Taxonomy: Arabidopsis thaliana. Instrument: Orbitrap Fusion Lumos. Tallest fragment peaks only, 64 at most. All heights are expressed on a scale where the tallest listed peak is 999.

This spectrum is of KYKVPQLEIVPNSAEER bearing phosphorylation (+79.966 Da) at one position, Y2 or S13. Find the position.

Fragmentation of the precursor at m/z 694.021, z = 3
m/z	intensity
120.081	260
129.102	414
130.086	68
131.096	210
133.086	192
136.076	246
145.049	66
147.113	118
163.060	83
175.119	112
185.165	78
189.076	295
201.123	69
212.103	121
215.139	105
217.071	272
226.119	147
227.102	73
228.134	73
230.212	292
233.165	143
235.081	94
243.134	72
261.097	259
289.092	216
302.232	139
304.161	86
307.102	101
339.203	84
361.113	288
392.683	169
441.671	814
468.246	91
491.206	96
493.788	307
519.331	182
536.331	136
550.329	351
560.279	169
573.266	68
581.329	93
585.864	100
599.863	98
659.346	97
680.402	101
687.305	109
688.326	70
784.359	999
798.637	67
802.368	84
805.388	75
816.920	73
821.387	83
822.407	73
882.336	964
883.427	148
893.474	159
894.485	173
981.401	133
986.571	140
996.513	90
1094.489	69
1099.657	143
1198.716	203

So it is S13: KYKVPQLEIVPNS(+79.97)AEER. What is seen for y7^2+ at 441.671, b9^2+ at 550.329 and y7 at 882.336 fits S13 and does not fit Y2.

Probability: 99%
Ions assigned: y1 at 175.119; y2 at 304.161; y7 at 882.336; y7^2+ at 441.671; y8 at 981.401; y8^2+ at 491.206; y9 at 1094.489; b4 at 519.331; b8 at 986.571; b8^2+ at 493.788; b9 at 1099.657; b9^2+ at 550.329; b10 at 1198.716; b10^2+ at 599.863; y5-H3PO4 at 573.266; y6-H3PO4 at 687.305; y7-H3PO4 at 784.359; y7-H3PO4^2+ at 392.683; y8-H3PO4 at 883.427; y9-H3PO4 at 996.513; internal PN at 212.103; internal LE-CO at 215.139; internal PQ at 226.119; internal LE at 243.134; internal PQL at 339.203; internal PQLE at 468.246; internal PQLEI at 581.329; internal PQLEIV at 680.402; imm. Y at 136.076